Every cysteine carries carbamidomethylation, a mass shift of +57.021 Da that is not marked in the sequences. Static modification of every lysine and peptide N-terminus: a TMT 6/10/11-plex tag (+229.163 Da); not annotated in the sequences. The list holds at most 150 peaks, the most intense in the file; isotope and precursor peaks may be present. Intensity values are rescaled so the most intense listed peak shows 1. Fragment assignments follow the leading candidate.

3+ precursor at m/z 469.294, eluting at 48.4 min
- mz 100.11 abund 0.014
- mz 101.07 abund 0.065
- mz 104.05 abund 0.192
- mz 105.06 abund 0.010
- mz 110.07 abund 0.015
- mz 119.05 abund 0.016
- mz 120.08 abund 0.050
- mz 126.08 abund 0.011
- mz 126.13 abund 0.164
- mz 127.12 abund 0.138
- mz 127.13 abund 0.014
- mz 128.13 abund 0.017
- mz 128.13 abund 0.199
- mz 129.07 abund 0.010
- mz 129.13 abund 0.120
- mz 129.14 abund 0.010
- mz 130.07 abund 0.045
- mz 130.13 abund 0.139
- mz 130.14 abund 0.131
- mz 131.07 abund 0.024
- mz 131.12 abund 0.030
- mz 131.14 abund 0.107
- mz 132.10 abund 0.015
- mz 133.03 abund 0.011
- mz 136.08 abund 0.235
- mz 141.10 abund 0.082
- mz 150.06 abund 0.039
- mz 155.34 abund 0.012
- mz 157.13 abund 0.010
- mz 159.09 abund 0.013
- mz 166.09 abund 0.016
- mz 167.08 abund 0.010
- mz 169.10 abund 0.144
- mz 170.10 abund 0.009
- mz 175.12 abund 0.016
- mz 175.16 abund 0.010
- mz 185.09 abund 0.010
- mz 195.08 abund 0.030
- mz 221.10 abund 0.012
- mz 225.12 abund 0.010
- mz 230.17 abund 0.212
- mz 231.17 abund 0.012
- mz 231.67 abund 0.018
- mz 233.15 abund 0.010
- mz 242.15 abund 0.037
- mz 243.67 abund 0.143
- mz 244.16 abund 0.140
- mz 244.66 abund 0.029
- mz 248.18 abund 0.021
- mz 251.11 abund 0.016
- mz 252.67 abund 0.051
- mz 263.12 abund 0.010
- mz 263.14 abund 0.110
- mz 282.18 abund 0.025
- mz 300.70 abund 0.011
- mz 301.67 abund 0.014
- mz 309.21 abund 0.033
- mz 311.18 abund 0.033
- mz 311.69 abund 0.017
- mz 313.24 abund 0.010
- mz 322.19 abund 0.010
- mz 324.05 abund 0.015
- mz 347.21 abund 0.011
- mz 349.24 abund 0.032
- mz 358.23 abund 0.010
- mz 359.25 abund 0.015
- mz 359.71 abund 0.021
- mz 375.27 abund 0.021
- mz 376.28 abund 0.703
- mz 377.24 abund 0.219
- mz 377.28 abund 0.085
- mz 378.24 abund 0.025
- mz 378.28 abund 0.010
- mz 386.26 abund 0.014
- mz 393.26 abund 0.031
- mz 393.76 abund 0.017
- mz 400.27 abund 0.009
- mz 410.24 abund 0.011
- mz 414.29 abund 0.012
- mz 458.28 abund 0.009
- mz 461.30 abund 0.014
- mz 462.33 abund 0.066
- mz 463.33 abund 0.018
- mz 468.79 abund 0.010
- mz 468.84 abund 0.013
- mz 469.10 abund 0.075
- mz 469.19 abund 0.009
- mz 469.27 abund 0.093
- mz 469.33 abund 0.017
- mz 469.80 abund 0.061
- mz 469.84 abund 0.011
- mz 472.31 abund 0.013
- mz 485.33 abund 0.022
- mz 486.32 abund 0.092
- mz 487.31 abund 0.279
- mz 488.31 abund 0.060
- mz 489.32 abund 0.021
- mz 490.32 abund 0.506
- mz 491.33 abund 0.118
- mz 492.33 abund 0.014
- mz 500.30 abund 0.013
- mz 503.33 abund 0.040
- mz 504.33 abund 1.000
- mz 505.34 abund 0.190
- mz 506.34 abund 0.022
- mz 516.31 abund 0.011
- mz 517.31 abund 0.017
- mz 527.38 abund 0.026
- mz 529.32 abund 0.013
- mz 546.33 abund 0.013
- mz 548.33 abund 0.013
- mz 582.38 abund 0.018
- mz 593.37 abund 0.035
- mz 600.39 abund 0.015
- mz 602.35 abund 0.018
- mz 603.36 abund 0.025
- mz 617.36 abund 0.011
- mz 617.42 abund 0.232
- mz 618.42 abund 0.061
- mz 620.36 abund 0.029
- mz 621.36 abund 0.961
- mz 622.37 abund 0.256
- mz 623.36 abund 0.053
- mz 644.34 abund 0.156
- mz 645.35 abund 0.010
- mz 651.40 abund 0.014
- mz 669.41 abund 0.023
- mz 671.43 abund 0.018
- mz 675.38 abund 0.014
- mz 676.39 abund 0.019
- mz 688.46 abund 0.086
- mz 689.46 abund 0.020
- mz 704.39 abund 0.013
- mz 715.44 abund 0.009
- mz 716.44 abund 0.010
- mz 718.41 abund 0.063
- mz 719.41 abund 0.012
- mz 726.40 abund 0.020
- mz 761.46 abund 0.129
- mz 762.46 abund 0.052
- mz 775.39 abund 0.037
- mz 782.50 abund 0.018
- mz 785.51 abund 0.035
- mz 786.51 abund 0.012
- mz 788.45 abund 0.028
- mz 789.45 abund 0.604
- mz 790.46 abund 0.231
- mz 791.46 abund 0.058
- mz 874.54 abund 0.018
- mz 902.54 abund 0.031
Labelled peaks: 101.07 -> imm(Q); 104.05 -> imm(M); 105.06 -> imm(M) isotope; 120.08 -> imm(F); 126.13 -> reporter ion; 127.12 -> reporter ion; 127.13 -> reporter ion; 128.13 -> reporter ion; 128.13 -> reporter ion; 129.13 -> reporter ion; 129.14 -> reporter ion; 130.13 -> reporter ion; 130.14 -> reporter ion; 131.14 -> reporter ion; 141.10 -> internal PA-CO; 169.10 -> internal PA; 170.10 -> internal PA isotope; 230.17 -> cleaved tag; 231.17 -> cleaved tag isotope; 242.15 -> internal IQ; 244.16 -> y2-NH3++; 244.66 -> y2-NH3++ isotope; 252.67 -> y2++; 282.18 -> internal PAI; 300.70 -> y3-NH3++; 309.21 -> y3++; 349.24 -> a1; 359.25 -> y1-NH3; 376.28 -> y1; 377.24 -> b1; 377.28 -> y1 isotope; 378.24 -> b1 isotope; 378.28 -> y1 2nd isotope; 393.26 -> y5++; 393.76 -> y5++ isotope; 410.24 -> internal PAIQ; 462.33 -> a2; 463.33 -> a2 isotope; 472.31 -> b2-H2O; 486.32 -> y2-H2O; 487.31 -> y2-NH3; 488.31 -> y2-NH3 isotope; 489.32 -> y2-NH3 2nd isotope; 490.32 -> b2; 491.33 -> b2 isotope; 492.33 -> b2 2nd isotope; 504.33 -> y2; 505.34 -> y2 isotope; 506.34 -> y2 2nd isotope; 593.37 -> a3; 600.39 -> y3-NH3; 603.36 -> b3-H2O; 617.42 -> y3; 618.42 -> y3 isotope; 621.36 -> b3; 622.37 -> b3 isotope; 623.36 -> b3 2nd isotope; 671.43 -> y4-NH3; 688.46 -> y4; 689.46 -> y4 isotope; 718.41 -> b4; 719.41 -> b4 isotope; 761.46 -> a5; 762.46 -> a5 isotope; 785.51 -> y5; 786.51 -> y5 isotope; 789.45 -> b5; 790.46 -> b5 isotope; 791.46 -> b5 2nd isotope; 874.54 -> a6; 902.54 -> b6
Sequence: FIMPAIQK
Posterior probability: 99%
Monoisotopic mass: 1404.8569 Da; Backbone bonds with an ion: 7 of 7; Protein match: Electron transfer flavoprotein subunit beta (DQK91_00990, A0A6P1ZL71); Residues: 214-221; Order taken from the database: none

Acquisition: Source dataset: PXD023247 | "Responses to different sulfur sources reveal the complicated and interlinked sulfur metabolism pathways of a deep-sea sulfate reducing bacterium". The sample under study is from Oceanidesulfovibrio marinus. Conditions of this sample: run type: fraction series; strain: CS1; material: cells. Digestion: trypsin. Mass spectrometer: Q Exactive Plus. Fragmentation method: HCD.